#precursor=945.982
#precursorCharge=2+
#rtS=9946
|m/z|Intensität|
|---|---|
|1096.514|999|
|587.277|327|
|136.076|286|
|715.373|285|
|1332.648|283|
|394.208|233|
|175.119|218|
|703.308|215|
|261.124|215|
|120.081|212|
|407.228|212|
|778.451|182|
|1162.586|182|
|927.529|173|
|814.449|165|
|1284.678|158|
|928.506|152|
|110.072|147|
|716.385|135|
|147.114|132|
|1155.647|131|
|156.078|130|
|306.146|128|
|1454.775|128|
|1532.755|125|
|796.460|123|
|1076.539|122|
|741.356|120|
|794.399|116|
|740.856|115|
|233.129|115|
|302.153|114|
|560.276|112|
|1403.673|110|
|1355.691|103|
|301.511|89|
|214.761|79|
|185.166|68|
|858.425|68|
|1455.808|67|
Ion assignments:
175.119 y1 +R
587.277 y5
715.373 y6 +K
814.449 y7 +V
927.529 y8 +L
1155.647 y10 +DI
1284.678 y11 +E
1454.775 y13 +GI
306.146 b3 +GFT
302.153 internal-MGI
120.081 Imm-F
Top candidate: GFTMGIEDILVKPEADR
Posterior probability: 0.99
Mods: none
Formula: C83H135N21O27S
Share of listed intensity explained: 29%
Backbone bonds with an ion: 9 of 16
Neutral mass: 1889.949 Da

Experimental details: Sample details: organism: Gallus gallus; fraction: high-pH fraction 7. The peptides result from digestion with trypsin. The peptide ions were fragmented by HCD; the mass spectrometer was Q Exactive.